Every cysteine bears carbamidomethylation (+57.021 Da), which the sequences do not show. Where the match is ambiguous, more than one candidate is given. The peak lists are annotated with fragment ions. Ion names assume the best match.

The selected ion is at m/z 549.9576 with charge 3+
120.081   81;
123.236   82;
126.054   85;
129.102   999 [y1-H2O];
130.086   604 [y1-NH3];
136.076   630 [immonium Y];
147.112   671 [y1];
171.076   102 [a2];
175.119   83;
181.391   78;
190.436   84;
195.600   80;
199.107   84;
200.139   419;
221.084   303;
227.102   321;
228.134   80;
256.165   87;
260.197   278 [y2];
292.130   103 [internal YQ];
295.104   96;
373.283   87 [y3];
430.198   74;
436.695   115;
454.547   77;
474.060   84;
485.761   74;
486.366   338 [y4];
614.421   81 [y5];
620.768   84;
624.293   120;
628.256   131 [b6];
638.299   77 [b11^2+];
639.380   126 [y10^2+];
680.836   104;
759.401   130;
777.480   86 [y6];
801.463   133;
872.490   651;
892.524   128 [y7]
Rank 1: [-17.0265]-QSGDKEKDYQLLLK
Chance of being right: 0.99
Elemental formula: C73H118N18O25 | Theoretical neutral mass: 1646.8516 Da | Mass error: -0.4 ppm | Bond coverage: 9 of 13 | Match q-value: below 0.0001 | Stretches of unproven order: Q1-D4, K5-E6

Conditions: The study's record names Escherichia coli and Bacillus subtilis subsp. subtilis 6051-HGW. Conditions of this sample: strain: ATCC 6051; material: cells; medium: Bacillus minimal medium with glucose; treatment: glucose-2-13C labeling; dose: 0% 13C2 glucose (natural abundance). Protease for the digest: trypsin. The instrument in this experiment was Q Exactive Plus; ions were fragmented by HCD.